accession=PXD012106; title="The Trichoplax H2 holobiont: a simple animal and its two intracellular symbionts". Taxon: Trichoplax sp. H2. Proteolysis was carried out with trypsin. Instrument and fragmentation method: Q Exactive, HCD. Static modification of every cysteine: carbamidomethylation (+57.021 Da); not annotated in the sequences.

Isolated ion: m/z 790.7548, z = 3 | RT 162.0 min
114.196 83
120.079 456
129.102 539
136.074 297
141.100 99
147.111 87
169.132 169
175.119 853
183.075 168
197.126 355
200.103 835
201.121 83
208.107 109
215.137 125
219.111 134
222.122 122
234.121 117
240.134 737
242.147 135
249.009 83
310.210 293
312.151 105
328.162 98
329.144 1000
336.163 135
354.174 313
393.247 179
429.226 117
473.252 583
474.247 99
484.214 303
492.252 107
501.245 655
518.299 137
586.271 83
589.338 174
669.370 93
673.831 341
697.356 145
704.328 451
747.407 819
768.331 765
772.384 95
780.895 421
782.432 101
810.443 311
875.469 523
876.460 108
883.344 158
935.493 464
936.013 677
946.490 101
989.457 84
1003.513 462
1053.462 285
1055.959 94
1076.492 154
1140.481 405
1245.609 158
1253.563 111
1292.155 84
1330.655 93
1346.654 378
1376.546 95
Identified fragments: 175.119 [y1+]; 747.407 [y7+]; 240.134 [b2+]; 501.245 [b4+]; 875.469 [y8+]; 935.493 [y18++]; 1003.513 [y10+]; 120.079 [immonium F]; 780.895 [y15++]; 1346.654 [y13+]; 197.126 [internal-PV]; 673.831 [y13++]; 354.174 [b3+]; 810.443 [b7+]; 484.214 [b4-NH3+]; 310.210 [internal-PVI]; 589.338 [y5+]; 169.132 [internal-PV-CO]; 1245.609 [y12+]; 697.356 [b6+]; 518.299 [y4+]; 336.163 [b3-H2O+]; 215.137 [internal-IT]; 222.122 [b2-H2O+]; 429.226 [y8-H2O++]; 946.490 [y9+]; 772.384 [y15-NH3++]; 669.370 [a6+]
Putative peptide: (pyro)-QKNFPVITITNQGAQGTASQKR
Reliability: firm
Mods: cyclisation to pyroglutamate on the N-terminus; Chemical formula: C102H168N32O33; Monoisotopic mass: 2369.2452 Da; Matched intensity: 52%; Precursor neutral mass: 2369.243 Da
Likely interfering peptide: AQEISGLDPDYAM(ox)R, 2+, precursor 791.36. Ions: 200.103 [b2+]; 329.144 [b3+]; 768.331 [y6+]; 1053.462 [y9+]; 1140.481 [y10+]; 1253.563 [y11+]